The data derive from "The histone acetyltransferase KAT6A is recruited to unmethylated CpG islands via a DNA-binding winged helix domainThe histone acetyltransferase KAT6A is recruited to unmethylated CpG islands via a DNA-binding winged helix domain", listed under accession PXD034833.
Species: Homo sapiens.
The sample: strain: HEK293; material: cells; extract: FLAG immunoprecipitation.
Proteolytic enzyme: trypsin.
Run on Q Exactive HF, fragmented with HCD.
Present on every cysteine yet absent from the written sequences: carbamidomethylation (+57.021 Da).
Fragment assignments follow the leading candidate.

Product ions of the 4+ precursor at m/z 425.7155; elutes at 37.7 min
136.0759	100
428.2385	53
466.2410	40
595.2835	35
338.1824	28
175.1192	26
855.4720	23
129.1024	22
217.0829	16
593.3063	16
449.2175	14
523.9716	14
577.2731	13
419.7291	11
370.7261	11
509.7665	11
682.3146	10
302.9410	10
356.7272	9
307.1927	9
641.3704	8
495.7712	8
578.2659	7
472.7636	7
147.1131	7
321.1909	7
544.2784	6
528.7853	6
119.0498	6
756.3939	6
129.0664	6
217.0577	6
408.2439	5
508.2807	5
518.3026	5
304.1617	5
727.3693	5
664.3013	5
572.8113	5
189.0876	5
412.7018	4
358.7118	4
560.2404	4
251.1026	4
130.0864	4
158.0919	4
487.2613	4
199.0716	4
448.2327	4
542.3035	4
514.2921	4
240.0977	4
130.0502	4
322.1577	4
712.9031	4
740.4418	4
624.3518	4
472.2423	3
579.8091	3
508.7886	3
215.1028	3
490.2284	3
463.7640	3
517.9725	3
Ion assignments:
  136.0759 imm Y
  158.0919 y1-NH3
  175.1192 y1
  189.0876 int(SE-CO)
  199.0716 int(SE-H2O)
  215.1028 int(VD)
  217.0829 int(SE)
  251.1026 int(YS)
  321.1909 b6++
  338.1824 y2
  370.7261 b7++
  419.7291 b8-NH3++
  428.2385 b8++
  448.2327 y3-H2O
  449.2175 y3-NH3
  466.2410 y3
  509.7665 b9++
  542.3035 b5
  544.2784 b10-H2O++
  577.2731 y4-H2O
  595.2835 y4
  624.3518 b6-NH3
  641.3704 b6
  664.3013 y5-H2O
  682.3146 y5
  740.4418 b7
  855.4720 b8
Top candidate: KARGEVVDYSEQYR, firm, 99%
Chemical formula: C73H114N22O25
Calculated monoisotopic mass: 1698.8325 Da
Precursor error: +0.2 ppm
Matched intensity: 67%
Backbone bonds with an ion: 9 of 13
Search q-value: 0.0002
Protein match: Histone acetyltransferase KAT6A (KAT6A, Q92794)
Location: 425-438
Organism: Homo sapiens
Precursor neutral mass: 1698.833 Da
Residues the ladder does not order: K1-E5